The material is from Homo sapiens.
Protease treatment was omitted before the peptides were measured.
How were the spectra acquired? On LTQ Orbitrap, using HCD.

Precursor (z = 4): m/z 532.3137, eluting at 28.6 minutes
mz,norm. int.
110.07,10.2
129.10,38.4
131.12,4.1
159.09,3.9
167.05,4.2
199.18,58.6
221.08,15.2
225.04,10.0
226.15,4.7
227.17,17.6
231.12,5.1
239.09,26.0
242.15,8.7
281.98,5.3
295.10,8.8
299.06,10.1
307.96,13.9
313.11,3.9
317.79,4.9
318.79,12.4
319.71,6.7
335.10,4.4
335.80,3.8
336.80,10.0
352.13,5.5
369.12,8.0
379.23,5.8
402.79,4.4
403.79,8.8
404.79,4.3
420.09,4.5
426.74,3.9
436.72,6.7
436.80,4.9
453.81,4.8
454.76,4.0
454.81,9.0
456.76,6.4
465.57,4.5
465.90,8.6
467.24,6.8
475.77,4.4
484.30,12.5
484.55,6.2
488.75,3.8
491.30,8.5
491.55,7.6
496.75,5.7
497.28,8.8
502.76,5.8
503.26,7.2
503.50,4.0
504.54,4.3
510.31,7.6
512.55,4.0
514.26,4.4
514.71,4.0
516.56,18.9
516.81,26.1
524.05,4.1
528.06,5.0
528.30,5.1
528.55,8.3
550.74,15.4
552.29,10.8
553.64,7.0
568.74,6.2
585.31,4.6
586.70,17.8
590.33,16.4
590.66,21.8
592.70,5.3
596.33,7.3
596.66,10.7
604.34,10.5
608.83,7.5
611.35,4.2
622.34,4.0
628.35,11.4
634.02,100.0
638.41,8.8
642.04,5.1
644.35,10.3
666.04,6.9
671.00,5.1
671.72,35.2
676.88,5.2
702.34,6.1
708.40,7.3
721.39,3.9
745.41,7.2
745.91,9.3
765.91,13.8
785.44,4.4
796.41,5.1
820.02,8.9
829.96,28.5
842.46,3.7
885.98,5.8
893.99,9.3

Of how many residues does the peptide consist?
The peptide is 19 residues long.

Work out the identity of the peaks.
[(796.41, "y7"), (467.24, "y8(2+)"), (502.76, "y9(2+)"), (552.29, "y10(2+)"), (608.83, "y11(2+)"), (644.35, "y12(2+)"), (708.40, "y13(2+)"), (765.91, "y14(2+)"), (829.96, "y15(2+)"), (553.64, "y15(3+)"), (893.99, "y16(2+)"), (596.33, "y16(3+)"), (634.02, "y17(3+)"), (475.77, "y17(4+)"), (671.72, "y18(3+)"), (227.17, "b2"), (199.18, "a2"), (528.06, "prec-17(4+)"), (110.07, "imm. H"), (503.26, "y9(2+) 13C"), (528.30, "prec-17(4+) 13C"), (528.55, "prec-17(4+) 13C2"), (596.66, "y16(3+) 13C")]

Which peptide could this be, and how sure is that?
IIIQKDKAIVAHNRHGNKA, probability 0.99